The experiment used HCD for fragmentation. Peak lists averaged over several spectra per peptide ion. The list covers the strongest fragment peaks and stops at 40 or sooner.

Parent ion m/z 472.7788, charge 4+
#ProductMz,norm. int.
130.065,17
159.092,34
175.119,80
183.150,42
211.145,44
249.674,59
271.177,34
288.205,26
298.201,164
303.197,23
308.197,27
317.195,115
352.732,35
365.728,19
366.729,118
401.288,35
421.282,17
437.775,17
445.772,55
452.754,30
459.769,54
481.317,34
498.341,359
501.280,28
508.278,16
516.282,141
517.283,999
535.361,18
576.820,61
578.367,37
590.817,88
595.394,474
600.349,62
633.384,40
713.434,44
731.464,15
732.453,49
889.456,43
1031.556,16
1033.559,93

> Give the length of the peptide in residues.
A total of 13 residues.

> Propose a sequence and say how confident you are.
[iTRAQ4plex]-SK[iTRAQ4plex]EVWDFLPPIIR (prob. 99%)

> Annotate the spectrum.
159.092	imm W
175.119	y1
183.150	int(LP-28)
211.145	int(LP)
249.674	y4^2+
271.177	y2-17
288.205	y2
298.201	y5^2+
308.197	int(LPP)
317.195	b3^2+
366.729	b4^2+
401.288	y3
421.282	int(LPPI)
459.769	b5^2+
481.317	y4-17
498.341	y4
508.278	b6-18^2+
517.283	b6^2+
578.367	y5-17
590.817	b7^2+
595.394	y5
633.384	b3
732.453	b4
1033.559	b6

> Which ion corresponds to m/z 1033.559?
mz=1033.559; ion=b6; description=the first 6 residues (SKEVWD), charge 1+

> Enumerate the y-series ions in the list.
y1, y2, y3, y4 and y5.